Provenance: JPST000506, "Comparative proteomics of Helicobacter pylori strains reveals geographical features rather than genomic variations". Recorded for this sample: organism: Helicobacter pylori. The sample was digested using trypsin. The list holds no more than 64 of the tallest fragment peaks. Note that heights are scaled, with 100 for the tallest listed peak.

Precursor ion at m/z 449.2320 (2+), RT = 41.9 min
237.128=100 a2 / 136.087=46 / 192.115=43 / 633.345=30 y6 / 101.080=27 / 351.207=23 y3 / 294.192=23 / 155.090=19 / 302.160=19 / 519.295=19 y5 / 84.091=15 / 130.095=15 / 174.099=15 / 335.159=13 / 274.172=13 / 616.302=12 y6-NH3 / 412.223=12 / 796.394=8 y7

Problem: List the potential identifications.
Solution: TYNAPGFK
Certainty: 99%

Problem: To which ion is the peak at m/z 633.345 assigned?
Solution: m/z 633.345 is due to y6, that is, the last 6 residues (NAPGFK), charge 1+.